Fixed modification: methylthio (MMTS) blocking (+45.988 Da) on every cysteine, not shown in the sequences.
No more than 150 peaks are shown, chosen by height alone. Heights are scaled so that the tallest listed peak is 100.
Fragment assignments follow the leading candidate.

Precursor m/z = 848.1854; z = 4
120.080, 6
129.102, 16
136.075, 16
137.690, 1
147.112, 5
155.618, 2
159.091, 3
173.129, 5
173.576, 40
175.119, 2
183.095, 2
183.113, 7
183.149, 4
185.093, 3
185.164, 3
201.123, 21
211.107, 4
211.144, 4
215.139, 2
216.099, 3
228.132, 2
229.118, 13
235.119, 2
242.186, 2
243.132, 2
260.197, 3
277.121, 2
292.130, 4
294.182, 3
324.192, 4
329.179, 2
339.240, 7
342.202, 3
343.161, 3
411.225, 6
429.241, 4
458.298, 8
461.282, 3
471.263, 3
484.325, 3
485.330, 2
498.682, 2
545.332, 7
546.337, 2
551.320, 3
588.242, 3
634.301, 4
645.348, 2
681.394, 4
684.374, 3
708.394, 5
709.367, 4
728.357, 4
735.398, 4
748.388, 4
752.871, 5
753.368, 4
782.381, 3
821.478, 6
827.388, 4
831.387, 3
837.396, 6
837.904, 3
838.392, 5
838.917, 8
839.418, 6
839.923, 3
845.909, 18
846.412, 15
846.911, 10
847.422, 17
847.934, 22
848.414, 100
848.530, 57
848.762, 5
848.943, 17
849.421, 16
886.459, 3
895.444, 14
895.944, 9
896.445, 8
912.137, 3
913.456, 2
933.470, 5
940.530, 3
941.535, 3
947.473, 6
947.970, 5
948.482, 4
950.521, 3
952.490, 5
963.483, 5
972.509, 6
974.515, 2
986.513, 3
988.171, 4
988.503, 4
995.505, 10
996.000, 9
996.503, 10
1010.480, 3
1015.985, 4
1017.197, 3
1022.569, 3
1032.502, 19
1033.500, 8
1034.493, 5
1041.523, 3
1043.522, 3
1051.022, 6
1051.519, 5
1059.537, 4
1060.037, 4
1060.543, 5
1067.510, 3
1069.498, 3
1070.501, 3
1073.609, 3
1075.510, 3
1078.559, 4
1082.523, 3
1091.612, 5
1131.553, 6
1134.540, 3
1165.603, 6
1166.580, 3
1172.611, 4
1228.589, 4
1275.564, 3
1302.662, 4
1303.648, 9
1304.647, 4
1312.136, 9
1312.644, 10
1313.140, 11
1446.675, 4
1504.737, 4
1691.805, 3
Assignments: 129.102 = y1-18, 136.075 = immonium Y, 147.112 = y1, 159.091 = immonium W, 183.149 = int PL-28, 185.093 = int SP, 201.123 = a2, 211.107 = b2-18, 211.144 = int PL, 215.139 = int TL, 216.099 = int QS, 229.118 = b2, 242.186 = y2-18, 260.197 = y2, 292.130 = int YQ, 324.192 = b3-18, 339.240 = int PLK, 342.202 = b3, 343.161 = int PASS, 411.225 = b4-18, 429.241 = b4, 458.298 = y4, 545.332 = y5, 546.337 = y5 M+1, 708.394 = y6, 709.367 = y12^2+, 735.398 = b14-18^2+, 752.871 = y13^2+, 753.368 = y13^2+ M+1, 821.478 = y7, 837.396 = y14-17^2+, 837.904 = y14-17^2+ M+1, 845.909 = y14^2+, 846.412 = y14^2+ M+1, 846.911 = y14^2+ M+2, 895.444 = y15^2+, 895.944 = y15^2+ M+1, 896.445 = y15^2+ M+2, 950.521 = y8, 986.513 = y17-18^2+, 995.505 = y17^2+, 996.000 = y17^2+ M+1, 996.503 = y17^2+ M+2, 1022.569 = b10, 1051.022 = y18-17^2+, 1051.519 = y18-17^2+ M+1, 1059.537 = y18^2+, 1060.037 = y18^2+ M+1, 1060.543 = y18^2+ M+2, 1078.559 = y9, 1091.612 = b11-18, 1165.603 = y10, 1302.662 = y11, 1303.648 = y23-17^2+, 1312.136 = y23^2+, 1312.644 = y23^2+ M+1, 1313.140 = y23^2+ M+2, 1504.737 = y13
Leading candidate: EVLSPLKPASSYQSLVWSDHSQELYSPTLK
Match confidence: confident
Modified residues: none
Calculated monoisotopic mass: 3388.7191 Da
Source protein: Protein POF1B (Pof1b, Q8K4L4)
Observed mass: 3388.712 Da
Order not shown by the fragments: E1-V2, P5-K7, P8-S10, S11-Y12, S14-L15, P27-T28

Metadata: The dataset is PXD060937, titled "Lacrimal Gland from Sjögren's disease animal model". Taxon: Mus musculus. Experimental condition: material: lacrimal gland; strain: BALB/c; health: healthy control; time: 38 weeks of age; extract: urea lysate, S-Trap tryptic digest. For digestion, trypsin was used. Note that the data were acquired on Orbitrap Fusion ETD with HCD fragmentation.